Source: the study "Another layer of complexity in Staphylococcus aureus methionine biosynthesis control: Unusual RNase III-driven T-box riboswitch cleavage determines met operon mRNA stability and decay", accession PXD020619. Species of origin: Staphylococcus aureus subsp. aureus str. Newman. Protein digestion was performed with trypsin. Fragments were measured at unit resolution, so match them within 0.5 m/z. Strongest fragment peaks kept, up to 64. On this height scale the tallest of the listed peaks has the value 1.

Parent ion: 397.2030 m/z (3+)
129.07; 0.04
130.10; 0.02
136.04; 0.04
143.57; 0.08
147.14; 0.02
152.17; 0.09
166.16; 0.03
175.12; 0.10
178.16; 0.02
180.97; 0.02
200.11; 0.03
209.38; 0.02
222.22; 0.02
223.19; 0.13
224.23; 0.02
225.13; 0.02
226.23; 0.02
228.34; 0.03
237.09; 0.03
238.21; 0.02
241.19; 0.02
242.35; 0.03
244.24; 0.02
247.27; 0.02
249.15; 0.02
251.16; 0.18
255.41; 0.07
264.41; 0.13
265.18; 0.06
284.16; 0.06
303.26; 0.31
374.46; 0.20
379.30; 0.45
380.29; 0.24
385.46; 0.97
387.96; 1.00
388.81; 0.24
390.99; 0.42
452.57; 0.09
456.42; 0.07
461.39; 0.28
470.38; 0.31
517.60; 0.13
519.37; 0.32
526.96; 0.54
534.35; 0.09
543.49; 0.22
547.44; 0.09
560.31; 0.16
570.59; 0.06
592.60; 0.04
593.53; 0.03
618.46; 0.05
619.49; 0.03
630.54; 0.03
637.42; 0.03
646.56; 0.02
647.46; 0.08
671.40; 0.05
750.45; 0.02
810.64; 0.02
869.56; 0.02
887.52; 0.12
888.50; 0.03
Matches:
1) HIEYQTDKR | very high, 99%
PTMs: none | Elemental formula: C51H80N16O17 | Intensity explained: 31% | Bonds covered: 6 of 8 | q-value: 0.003 | Protein's organism: Staphylococcus aureus | Termini: one end was not made by the enzyme | Stretches of unproven order: E3-Y4, T6-D7
Fragment ions:
m/z 152.17: y2++
m/z 175.12: y1+
m/z 223.19: a2+
m/z 251.16: b2+
m/z 303.26: y2+
m/z 461.39: y7-H2O++
m/z 470.38: y7++
m/z 519.37: y4+
m/z 526.96: y8++
m/z 647.46: y5+
m/z 671.40: b5+
m/z 887.52: b7+
m/z 888.50: b7+ iso1